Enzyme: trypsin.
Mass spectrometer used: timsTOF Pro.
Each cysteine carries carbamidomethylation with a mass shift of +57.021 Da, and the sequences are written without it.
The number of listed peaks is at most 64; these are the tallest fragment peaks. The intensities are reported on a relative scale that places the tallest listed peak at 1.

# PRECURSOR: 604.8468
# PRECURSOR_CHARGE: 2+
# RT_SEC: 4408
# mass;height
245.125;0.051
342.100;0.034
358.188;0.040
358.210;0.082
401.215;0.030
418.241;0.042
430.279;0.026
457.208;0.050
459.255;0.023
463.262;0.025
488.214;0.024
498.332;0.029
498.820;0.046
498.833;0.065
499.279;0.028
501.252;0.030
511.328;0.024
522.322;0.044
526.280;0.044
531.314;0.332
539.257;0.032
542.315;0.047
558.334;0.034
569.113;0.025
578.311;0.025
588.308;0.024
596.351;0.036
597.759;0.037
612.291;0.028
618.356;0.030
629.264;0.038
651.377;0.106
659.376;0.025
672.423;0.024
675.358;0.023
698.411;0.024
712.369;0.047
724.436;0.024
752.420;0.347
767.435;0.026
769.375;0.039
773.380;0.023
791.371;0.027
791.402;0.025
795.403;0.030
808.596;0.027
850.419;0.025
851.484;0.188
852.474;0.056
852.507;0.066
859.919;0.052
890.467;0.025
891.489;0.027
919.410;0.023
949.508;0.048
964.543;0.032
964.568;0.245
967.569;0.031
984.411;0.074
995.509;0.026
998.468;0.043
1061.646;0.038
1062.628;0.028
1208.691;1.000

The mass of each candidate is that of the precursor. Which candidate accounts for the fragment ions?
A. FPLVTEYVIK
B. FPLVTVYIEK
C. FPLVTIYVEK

Result: A, FPLVTEYVIK.

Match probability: 99%
Explained peaks: [(245.125, "b2"), (358.210, "b3"), (522.322, "y4"), (531.314, "y9^2+"), (558.334, "b5"), (651.377, "y5"), (752.420, "y6"), (850.419, "b7"), (851.484, "y7"), (949.508, "b8"), (964.568, "y8"), (1208.691, "prec")]